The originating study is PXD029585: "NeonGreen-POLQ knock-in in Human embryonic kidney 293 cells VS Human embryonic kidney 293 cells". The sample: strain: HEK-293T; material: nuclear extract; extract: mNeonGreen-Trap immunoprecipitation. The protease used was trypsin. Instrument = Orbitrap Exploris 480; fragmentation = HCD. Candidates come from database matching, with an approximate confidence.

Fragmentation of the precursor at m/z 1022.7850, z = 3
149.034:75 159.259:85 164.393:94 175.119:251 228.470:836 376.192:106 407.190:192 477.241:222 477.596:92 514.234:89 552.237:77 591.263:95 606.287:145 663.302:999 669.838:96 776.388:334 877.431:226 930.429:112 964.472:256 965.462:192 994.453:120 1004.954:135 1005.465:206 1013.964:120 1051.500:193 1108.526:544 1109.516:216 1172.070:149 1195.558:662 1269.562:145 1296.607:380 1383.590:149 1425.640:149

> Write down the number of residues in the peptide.
Residue count: 30.

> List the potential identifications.
KDYPSNTTSSTSNSGNETSGSSTIGETSNR
Reliability: 0.99

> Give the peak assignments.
{"y1": 175.119, "y3": 376.192, "y4": 477.241, "y5": 606.287, "y6": 663.302, "y7": 776.388, "y8": 877.431, "y9": 964.472, "y10": 1051.500, "y11": 1108.526, "y12": 1195.558, "y13": 1296.607, "y14": 1425.640, "b3": 407.190, "b9": 994.453, "b12": 1269.562, "b13": 1383.590}

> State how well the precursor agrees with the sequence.
Calculation gives m/z 1022.7837, hence an error of +1.2 ppm.

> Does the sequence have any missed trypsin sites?
Cleavage did not occur after K1; the total is 1.

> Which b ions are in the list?
b3, b9, b12 and b13.

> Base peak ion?
It is y6 at m/z 663.302: the last 6 residues (GETSNR), charge 1+.